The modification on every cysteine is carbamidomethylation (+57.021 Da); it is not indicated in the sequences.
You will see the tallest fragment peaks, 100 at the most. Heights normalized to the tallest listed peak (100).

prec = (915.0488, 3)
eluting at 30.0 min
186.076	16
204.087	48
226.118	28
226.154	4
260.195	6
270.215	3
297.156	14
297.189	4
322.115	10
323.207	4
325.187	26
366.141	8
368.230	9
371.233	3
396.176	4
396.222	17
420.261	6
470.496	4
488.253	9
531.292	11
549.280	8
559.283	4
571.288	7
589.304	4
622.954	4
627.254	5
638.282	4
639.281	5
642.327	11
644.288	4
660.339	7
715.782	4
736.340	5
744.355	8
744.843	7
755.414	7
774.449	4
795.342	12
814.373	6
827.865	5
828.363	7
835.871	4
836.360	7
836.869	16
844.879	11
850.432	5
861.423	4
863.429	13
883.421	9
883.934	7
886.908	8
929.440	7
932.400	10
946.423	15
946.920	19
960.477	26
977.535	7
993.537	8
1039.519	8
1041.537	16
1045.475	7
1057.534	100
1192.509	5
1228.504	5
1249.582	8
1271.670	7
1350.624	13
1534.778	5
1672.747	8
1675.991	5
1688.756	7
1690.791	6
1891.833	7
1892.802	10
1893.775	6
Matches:
#1 SN[+1054.3700]HTGFLHMDCEIK (prob. 90%)
Mods: an N-glycan of composition HexNAc2Hex4 on N2; Calculated monoisotopic mass: 2742.1147 Da; Intensity explained: 29%; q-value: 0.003; Protein's organism: Homo sapiens; Neutral mass: 2742.125 Da; Stretches of unproven order: S1-N2, G5-F6, M9-D10, C11-E12, I13-K14
Annotation: y2 at 260.195, y4 at 549.280, y6 at 795.342, y7 at 932.400, y8 at 1045.475, y10 at 1249.582, y11 at 1350.624, y12^2 at 744.355, b6 at 644.288, y3-H2O at 371.233, b3-NH3 at 322.115, b6-NH3 at 627.254, HexNAc-H2O at 186.076, HexNAc at 204.087, HexHexNAc at 366.141, Y0^2 at 844.879, Y1^2 at 946.423, Y0 at 1688.756, Y1 at 1891.833, Y1^2 iso1 at 946.920

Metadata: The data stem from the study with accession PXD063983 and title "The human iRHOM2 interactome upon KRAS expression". The sample comes from Homo sapiens. The sample: material: cells (anti-HA immunoprecipitate); genotype: HA-iRhom2 wild type; treatment: GFP control; medium: DMEM high glucose with 10% FBS; extract: anti-HA pull-down, on-bead tryptic digest. Proteins were subjected to digestion with trypsin. Instrument: Q Exactive, HCD.